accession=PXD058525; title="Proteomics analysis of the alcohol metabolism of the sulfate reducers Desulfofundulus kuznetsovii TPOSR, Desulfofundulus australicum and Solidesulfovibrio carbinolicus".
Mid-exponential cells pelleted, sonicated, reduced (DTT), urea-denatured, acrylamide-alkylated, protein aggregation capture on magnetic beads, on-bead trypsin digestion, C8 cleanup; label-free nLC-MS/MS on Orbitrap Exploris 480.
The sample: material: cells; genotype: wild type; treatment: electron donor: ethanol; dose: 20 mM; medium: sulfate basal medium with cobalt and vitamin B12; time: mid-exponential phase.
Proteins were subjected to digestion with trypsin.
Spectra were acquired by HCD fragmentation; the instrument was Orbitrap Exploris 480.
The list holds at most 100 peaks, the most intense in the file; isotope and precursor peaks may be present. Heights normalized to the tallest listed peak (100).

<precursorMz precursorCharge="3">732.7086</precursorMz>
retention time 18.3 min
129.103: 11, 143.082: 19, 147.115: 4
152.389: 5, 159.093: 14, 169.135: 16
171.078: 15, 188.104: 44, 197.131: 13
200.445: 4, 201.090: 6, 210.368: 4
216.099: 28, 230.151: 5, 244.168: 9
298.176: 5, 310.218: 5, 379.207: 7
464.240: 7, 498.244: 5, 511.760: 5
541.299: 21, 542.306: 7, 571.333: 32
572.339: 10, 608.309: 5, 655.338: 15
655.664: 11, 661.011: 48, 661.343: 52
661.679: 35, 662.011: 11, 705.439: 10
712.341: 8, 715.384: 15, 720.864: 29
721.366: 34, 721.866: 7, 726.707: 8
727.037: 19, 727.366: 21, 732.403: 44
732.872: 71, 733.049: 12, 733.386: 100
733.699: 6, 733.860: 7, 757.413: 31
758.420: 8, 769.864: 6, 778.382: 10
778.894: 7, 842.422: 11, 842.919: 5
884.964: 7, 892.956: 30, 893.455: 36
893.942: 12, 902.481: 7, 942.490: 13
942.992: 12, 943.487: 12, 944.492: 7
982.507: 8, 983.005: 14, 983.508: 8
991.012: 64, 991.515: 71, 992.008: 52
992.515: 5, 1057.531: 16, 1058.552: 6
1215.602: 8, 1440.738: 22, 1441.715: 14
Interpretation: NTPVTKDPQSANWWGNRPK
Confidence: very high, 99%
Backbone bonds with an ion: 12 of 18 | Protein match: Formate dehydrogenase-N subunit alpha (fdnG, A0A4P6HN14) | Precursor neutral mass: 2195.104 Da | Order not fixed by the main ion series: N1-T2, P8-Q9, S10-A11, N12-W13, G15-R17
Fragment ions:
m/z 129.103: y1-18
m/z 147.115: y1
m/z 159.093: Imm-W
m/z 169.135: internal PV-28
m/z 188.104: a2
m/z 197.131: internal PV
m/z 216.099: b2
m/z 230.151: internal TK
m/z 244.168: y2
m/z 298.176: internal TPV
m/z 379.207: y6^2
m/z 541.299: internal PVTKD
m/z 542.306: internal PVTKD+i
m/z 571.333: y5
m/z 572.339: y5+i
m/z 608.309: y10^2
m/z 661.011: y17^3
m/z 661.343: y17^3+i
m/z 661.679: y17^3+2i
m/z 662.011: y17^3+3i
m/z 712.341: y12-17^2
m/z 720.864: y12^2
m/z 721.366: y12^2+i
m/z 721.866: y12^2+2i
m/z 726.707: precursor-18^3
m/z 727.037: precursor-17^3
m/z 727.366: precursor-17^3+i
m/z 757.413: y6
m/z 758.420: y6+i
m/z 769.864: y13-17^2
m/z 778.382: y13^2
m/z 842.422: y14^2
m/z 842.919: y14^2+i
m/z 892.956: y15^2
m/z 893.455: y15^2+i
m/z 942.490: y16^2
m/z 942.992: y16^2+i
m/z 943.487: y16^2+2i
m/z 982.507: y17-17^2
m/z 983.005: y17-17^2+i
m/z 983.508: y17-17^2+2i
m/z 991.012: y17^2
m/z 991.515: y17^2+i
m/z 1057.531: y8
m/z 1215.602: y10
m/z 1440.738: y12